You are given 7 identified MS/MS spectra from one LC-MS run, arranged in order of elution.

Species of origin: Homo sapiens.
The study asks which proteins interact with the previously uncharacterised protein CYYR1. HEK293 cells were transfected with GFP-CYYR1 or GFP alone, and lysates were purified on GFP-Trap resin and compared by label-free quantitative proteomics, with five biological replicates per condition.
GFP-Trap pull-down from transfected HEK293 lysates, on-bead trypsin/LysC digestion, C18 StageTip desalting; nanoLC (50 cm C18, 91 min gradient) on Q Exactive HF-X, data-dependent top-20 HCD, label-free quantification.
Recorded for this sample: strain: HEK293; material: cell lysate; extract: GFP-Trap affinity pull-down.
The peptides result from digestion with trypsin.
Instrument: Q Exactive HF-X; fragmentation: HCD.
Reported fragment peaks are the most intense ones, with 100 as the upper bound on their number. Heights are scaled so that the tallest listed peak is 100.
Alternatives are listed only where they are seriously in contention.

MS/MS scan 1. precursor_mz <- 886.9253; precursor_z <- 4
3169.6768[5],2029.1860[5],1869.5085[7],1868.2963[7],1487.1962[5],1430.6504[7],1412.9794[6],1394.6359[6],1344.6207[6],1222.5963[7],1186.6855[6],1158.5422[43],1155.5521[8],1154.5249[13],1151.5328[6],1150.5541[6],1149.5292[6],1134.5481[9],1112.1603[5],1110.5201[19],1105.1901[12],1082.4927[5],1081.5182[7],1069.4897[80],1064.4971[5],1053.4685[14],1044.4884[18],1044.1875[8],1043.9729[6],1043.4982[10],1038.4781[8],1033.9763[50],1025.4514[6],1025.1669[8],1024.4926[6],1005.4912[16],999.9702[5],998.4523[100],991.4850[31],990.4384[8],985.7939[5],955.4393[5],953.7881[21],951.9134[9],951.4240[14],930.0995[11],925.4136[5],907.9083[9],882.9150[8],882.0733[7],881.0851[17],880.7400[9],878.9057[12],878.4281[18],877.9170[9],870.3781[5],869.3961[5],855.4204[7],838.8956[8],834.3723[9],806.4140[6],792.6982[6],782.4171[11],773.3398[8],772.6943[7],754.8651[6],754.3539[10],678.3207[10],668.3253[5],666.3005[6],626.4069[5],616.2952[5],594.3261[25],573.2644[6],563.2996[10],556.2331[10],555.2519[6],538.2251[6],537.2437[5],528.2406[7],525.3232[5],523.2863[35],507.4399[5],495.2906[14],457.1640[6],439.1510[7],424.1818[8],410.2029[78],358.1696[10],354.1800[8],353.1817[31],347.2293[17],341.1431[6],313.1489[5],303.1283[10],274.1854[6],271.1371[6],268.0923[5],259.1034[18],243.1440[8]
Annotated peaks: y3 347.2293; y5 563.2996; y6 678.3207; y7 806.4140; y10 1134.5481; y14 2+ 754.3539; y16 2+ 834.3723; y17 2+ 907.9083; y18 2+ 951.4240; y20 2+ 1053.4685; y22 2+ 1158.5422; y22 3+ 772.6943; y23 2+ 1222.5963; y26 2+ 1394.6359; y26 3+ 930.0995; y27 3+ 953.7881; y28 3+ 991.4850; y29 3+ 1024.4926; y30 3+ 1043.4982; y31 3+ 1081.5182; y32 3+ 1110.5201; b3 303.1283; b6 573.2644; y20-H2O 2+ 1044.4884; y22-H2O 2+ 1149.5292; b5-NH3 457.1640; b6-H2O 555.2519; b6-NH3 556.2331; b7-H2O 668.3253; internal SNG 259.1034; internal NGV 271.1371; internal SNGV 358.1696
Candidate sequences: {"SQSNGVLATENKPLGFSFGCSSAQEAQKDTDLSK": 0.99}
Formula: C149H238N42O56S | Calculated monoisotopic mass: 3543.6788 Da

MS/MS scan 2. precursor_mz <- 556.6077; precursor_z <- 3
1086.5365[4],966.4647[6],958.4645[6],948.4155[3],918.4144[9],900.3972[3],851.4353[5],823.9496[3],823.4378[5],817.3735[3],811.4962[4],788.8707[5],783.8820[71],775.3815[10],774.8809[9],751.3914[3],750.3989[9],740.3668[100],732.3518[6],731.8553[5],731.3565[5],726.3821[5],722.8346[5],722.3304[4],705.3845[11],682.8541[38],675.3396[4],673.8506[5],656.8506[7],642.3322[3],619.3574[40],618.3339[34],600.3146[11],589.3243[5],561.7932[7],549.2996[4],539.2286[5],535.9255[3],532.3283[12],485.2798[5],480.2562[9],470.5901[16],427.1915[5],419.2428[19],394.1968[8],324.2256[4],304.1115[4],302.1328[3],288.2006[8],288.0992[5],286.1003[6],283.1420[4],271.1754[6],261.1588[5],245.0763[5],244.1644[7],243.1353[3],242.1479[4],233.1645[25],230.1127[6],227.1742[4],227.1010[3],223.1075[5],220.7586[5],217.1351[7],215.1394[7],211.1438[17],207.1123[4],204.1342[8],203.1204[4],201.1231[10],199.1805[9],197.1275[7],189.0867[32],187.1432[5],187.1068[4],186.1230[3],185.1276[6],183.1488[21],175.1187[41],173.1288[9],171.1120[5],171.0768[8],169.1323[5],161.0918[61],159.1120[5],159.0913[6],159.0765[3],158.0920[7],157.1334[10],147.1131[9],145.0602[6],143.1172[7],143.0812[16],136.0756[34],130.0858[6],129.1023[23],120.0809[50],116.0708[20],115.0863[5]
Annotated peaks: y1 175.1187; y2 288.2006; y3 419.2428; y4 532.3283; y5 619.3574; y6 750.3989; y8 966.4647; y9 2+ 561.7932; y10 2+ 618.3339; y11 2+ 682.8541; y12 2+ 740.3668; y13 2+ 783.8820; b2 189.0867; b3 304.1115; b7 817.3735; b8 918.4144; y1-NH3 158.0920; y2-NH3 271.1754; y11-H2O 2+ 673.8506; y12-H2O 2+ 731.3565; y12-NH3 2+ 731.8553; y13-H2O 2+ 774.8809; b2-H2O 171.0768; b3-H2O 286.1003; b8-H2O 900.3972; a2 161.0918; internal SL-CO 173.1288; internal SL 201.1231; internal EL-CO 215.1394; internal EL 243.1353; internal DE 245.0763; y12-NH3 2+ M+1 732.3518; y13-H2O 2+ M+1 775.3815
Candidate sequences: {"TSDELRDTMSLMIR": 0.99}
Formula: C67H118N20O25S2 | Calculated monoisotopic mass: 1666.8018 Da

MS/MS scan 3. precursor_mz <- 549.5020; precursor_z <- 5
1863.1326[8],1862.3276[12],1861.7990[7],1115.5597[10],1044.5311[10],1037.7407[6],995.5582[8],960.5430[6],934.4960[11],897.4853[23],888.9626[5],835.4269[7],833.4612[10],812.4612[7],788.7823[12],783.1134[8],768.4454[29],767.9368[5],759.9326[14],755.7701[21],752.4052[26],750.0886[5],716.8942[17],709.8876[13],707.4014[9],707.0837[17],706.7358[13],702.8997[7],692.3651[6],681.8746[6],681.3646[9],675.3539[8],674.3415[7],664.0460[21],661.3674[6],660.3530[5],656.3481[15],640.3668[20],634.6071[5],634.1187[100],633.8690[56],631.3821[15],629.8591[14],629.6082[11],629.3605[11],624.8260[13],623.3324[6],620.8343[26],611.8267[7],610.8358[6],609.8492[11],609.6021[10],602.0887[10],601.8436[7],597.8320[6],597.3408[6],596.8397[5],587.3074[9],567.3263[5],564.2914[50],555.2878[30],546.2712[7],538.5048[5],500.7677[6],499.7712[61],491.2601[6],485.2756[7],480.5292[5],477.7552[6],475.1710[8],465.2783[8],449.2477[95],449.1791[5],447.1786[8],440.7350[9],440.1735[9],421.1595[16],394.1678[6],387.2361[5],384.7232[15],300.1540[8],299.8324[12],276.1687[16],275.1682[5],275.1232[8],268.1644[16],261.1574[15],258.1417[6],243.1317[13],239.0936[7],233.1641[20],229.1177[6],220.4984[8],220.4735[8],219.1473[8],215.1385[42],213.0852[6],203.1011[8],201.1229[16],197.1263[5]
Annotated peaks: y2 275.1682; y5 587.3074; y8 897.4853; y8 2+ 449.2477; y8 3+ 299.8324; y9 2+ 499.7712; y10 2+ 564.2914; y11 2+ 620.8343; y12 2+ 656.3481; y19 3+ 675.3539; b2 261.1574; b7 835.4269; b8 934.4960; b11 2+ 624.8260; b12 2+ 681.3646; b13 2+ 716.8942; b14 2+ 752.4052; y2-NH3 258.1417; y8-NH3 2+ 440.7350; y9-NH3 2+ 491.2601; y10-H2O 2+ 555.2878; y11-H2O 2+ 611.8267; a2 233.1641; internal DAL 300.1540; internal PSFDVK 674.3415
Candidate sequences: {"LFKPSFDVKDALAALETPGRPSQQK": 0.99}
Formula: C124H199N33O37 | Calculated monoisotopic mass: 2742.4705 Da

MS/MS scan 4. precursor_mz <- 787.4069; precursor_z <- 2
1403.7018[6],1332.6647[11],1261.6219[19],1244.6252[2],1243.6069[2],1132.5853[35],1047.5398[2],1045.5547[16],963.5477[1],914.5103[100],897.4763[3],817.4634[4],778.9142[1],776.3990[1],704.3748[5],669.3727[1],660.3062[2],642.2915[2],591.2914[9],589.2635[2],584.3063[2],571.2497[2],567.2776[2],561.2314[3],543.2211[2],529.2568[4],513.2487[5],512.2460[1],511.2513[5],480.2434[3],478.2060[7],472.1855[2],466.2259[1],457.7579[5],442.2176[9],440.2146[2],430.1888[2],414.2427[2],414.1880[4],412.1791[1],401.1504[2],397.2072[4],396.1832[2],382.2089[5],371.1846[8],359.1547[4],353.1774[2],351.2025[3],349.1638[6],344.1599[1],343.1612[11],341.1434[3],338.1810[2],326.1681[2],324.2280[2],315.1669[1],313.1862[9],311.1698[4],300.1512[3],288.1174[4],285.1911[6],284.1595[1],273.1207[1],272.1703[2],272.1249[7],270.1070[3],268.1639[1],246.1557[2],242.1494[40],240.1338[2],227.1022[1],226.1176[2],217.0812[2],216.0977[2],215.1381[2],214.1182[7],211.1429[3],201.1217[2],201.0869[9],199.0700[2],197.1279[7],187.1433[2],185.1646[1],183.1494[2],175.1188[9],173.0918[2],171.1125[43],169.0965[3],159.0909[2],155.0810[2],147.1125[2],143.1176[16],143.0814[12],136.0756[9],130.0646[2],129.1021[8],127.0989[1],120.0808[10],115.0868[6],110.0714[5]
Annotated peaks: y1 175.1188; y2 246.1557; y3 349.1638; y4 478.2060; y5 591.2914; y6 704.3748; y7 817.4634; y8 914.5103; y8 2+ 457.7579; y9 1045.5547; y10 1132.5853; y11 1261.6219; y12 1332.6647; y13 1403.7018; b2 171.1125; b3 242.1494; b4 313.1862; b6 529.2568; b7 660.3062; y8-NH3 897.4763; y11-H2O 1243.6069; b6-H2O 511.2513; b7-H2O 642.2915; a2 143.1176; a4 285.1911; internal AA-CO 115.0868; internal AA 143.0814; internal AE-CO 173.0918; internal PL-CO 183.1494; internal ES-H2O 199.0700; internal AE 201.0869; internal PL 211.1429; internal AAA 214.1182; internal ES 217.0812; internal AES-H2O 270.1070; internal AAE 272.1249; internal AES 288.1174; internal PLL 324.2280; internal AAAE 343.1612; internal AAES 359.1547
Candidate sequences: {"VAAAESMPLLLECAR": 0.99}
Formula: C67H116N18O21S2 | Calculated monoisotopic mass: 1572.8004 Da

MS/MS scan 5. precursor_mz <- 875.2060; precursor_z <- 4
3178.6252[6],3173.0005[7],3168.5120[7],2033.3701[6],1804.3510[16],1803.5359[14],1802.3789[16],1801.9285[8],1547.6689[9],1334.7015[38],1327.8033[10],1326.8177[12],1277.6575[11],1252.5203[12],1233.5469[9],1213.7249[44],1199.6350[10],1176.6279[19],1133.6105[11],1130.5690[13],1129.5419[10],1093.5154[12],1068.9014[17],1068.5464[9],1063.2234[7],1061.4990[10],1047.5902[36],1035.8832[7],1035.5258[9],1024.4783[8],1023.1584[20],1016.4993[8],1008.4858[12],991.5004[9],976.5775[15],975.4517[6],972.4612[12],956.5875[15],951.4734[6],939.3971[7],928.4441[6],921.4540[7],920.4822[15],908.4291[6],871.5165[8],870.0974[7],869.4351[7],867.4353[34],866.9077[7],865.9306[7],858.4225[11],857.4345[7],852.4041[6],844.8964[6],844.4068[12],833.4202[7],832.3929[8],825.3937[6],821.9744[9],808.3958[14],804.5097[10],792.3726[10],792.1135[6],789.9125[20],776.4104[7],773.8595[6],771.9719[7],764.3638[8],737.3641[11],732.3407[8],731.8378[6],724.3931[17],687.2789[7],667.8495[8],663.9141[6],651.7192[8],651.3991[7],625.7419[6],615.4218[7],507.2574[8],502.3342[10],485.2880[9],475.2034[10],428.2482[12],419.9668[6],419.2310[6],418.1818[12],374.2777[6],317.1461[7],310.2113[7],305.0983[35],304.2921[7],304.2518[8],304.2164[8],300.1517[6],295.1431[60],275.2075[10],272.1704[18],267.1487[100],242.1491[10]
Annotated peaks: y2 275.2075; y3 374.2777; y4 502.3342; y5 615.4218; y8 956.5875; y11 1213.7249; y12 1326.8177; y12 2+ 663.9141; y15 2+ 821.9744; y16 2+ 871.5165; y18 2+ 976.5775; y18 3+ 651.3991; y28 3+ 1035.5258; y29 3+ 1068.5464; b2 295.1431; b10 1233.5469; b16 2+ 928.4441; a2 267.1487; internal PIV 310.2113; internal TSQ 317.1461
Candidate sequences: {"FFVDGQWTHDPSEPIVTSQLGTVNNIIQVKK": 0.90}
Formula: C159H245N41O48 | Calculated monoisotopic mass: 3496.7991 Da

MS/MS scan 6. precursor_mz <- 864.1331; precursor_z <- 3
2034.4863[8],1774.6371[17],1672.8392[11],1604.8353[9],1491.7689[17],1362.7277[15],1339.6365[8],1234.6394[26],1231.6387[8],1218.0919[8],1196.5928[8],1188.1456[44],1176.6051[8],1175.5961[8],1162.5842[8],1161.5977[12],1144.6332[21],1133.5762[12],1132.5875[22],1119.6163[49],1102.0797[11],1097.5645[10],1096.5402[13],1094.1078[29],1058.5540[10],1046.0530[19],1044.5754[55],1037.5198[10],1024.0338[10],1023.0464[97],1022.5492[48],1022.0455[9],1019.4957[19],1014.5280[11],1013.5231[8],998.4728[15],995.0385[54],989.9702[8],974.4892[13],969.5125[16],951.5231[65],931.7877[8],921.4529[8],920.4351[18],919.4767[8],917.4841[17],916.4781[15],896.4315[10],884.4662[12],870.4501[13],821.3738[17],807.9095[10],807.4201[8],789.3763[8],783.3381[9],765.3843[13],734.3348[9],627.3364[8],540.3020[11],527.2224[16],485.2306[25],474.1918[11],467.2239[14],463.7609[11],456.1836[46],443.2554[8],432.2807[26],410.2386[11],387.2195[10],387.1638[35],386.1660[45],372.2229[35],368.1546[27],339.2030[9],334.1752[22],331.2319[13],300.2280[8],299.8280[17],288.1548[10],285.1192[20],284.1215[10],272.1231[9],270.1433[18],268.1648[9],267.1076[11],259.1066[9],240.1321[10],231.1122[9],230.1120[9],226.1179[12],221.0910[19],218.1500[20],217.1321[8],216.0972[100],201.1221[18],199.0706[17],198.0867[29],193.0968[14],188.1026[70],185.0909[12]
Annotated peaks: y2 218.1500; y3 331.2319; y4 432.2807; y8 951.5231; y10 1119.6163; y11 1234.6394; y12 1362.7277; y13 1491.7689; y18 2+ 995.0385; y19 2+ 1044.5754; y20 2+ 1094.1078; y21 2+ 1144.6332; y22 2+ 1188.1456; b2 216.0972; y2-NH3 201.1221; b2-H2O 198.0867; b2-NH3 199.0706; b3-H2O 285.1192; b4-H2O 386.1660; b5-H2O 485.2306; a2 188.1026; internal SP 185.0909; internal STV-H2O 270.1433; internal SPS 272.1231; internal DPA 284.1215; internal STV 288.1548; internal STVV 387.2195; internal PSLLE 540.3020
Candidate sequences: {"NTSTVVSPSLLEKDPAFQMITIAK": 0.99}
Formula: C115H192N28O37S | Calculated monoisotopic mass: 2589.3724 Da

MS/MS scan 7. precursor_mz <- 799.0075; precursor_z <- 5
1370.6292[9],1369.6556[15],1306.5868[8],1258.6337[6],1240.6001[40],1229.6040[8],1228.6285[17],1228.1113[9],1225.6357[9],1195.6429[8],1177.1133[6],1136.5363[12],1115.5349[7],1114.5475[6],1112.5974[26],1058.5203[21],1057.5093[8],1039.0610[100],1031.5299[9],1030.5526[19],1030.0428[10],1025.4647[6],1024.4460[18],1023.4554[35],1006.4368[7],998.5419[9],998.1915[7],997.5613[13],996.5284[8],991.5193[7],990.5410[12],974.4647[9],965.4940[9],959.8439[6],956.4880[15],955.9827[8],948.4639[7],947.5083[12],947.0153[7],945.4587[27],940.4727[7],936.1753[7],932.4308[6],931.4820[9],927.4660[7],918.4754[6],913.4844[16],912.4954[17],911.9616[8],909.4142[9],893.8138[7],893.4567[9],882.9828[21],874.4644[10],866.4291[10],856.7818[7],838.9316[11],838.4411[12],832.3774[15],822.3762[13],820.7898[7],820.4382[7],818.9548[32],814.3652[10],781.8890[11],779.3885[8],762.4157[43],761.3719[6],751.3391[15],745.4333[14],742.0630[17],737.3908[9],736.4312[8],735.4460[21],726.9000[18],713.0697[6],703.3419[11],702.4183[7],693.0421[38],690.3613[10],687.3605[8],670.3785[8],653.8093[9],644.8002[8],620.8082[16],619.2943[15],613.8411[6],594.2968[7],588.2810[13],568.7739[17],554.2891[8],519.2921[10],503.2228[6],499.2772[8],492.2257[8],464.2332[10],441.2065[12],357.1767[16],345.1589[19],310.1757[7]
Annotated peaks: y6 702.4183; y9 997.5613; y9 2+ 499.2772; y10 1112.5974; y13 2+ 726.9000; y14 2+ 762.4157; y15 2+ 818.9548; y16 2+ 882.9828; y17 2+ 947.0153; y18 2+ 990.5410; y19 2+ 1039.0610; y19 3+ 693.0421; y20 3+ 742.0630; y22 2+ 1228.1113; y23 3+ 856.7818; b5 588.2810; b6 751.3391; b7 822.3762; b8 909.4142; b9 1023.4554; b10 1136.5363; b10 2+ 568.7739; b11 2+ 619.2943; y16-NH3 2+ 874.4644; y19-H2O 2+ 1030.0428; y19-NH3 2+ 1030.5526; b9-NH3 1006.4368; b9-H2O 2+ 503.2228; b12-H2O 1306.5868; b12-H2O 2+ 653.8093; b13-H2O 2+ 703.3419; internal LCQ 345.1589; internal PSQQ 441.2065; internal LCQF 492.2257; internal PSQQI 554.2891
Candidate sequences: {"KEMAQYASNITSVLCQFPSQQIANILDSHAATLNRK": 0.99}
Formula: C172H280N50O55S2 | Calculated monoisotopic mass: 3990.0092 Da